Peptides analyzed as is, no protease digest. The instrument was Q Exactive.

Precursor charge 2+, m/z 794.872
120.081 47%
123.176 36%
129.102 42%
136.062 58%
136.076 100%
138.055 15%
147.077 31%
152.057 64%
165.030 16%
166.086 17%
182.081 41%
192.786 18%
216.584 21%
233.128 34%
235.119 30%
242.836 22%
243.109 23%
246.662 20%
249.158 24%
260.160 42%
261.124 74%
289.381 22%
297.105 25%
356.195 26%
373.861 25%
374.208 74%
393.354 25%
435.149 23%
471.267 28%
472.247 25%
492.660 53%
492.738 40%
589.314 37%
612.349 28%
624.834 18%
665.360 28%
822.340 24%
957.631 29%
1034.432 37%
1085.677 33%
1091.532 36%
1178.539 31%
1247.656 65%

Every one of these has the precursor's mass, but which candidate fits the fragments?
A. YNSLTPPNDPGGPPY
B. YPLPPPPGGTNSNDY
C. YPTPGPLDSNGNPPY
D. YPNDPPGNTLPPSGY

Option B, YPLPPPPGGTNSNDY. A count of matched b and y ions gives 1 for A, 7 for B, 2 for C and 2 for D.

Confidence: near certain
Marked peaks:
m/z 182.08: y1
m/z 297.11: y2
m/z 261.12: b2
m/z 374.21: b3
m/z 471.27: b4
m/z 665.36: b6
m/z 1091.53: b11
m/z 243.11: b2-18
m/z 356.20: b3-18
m/z 233.13: a2
m/z 136.08: imm(Y)